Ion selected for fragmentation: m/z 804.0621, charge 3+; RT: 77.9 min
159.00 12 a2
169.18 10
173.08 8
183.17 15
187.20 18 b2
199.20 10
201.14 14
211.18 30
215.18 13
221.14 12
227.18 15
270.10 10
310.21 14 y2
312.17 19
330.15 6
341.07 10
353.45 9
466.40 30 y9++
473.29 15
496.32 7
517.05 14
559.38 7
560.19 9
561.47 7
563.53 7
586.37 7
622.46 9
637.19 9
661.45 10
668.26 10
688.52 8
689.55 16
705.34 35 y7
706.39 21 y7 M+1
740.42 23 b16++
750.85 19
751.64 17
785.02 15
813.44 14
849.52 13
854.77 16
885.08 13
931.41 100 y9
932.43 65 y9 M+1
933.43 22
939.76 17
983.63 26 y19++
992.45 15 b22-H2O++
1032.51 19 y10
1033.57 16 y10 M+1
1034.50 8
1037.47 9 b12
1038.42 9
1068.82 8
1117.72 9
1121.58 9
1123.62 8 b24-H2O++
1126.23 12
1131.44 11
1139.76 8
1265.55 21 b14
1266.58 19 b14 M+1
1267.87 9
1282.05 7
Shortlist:
  VSGGSGSSSSPFLDLTPEPGAAVYK (prob. 90%)
Modifications: none
Error: -2.3 ppm
Intensity explained: 45%
Order not shown by the fragments: V1-S2, G3-G6, S7-F12, L13-D14, P17-E18, P19-V23, Y24-K25

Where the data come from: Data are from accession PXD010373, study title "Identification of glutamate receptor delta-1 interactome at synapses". Sample origin: Mus musculus. The sample: strain: Swiss; material: brain synaptic membrane fraction; time: postnatal day 15; extract: immunoprecipitation, on-bead tryptic digest. Proteolysis was carried out with trypsin. The mass spectrometer used was Orbitrap Fusion Lumos, with HCD as the fragmentation method. Fragments were measured at unit resolution, so match them within 0.5 m/z.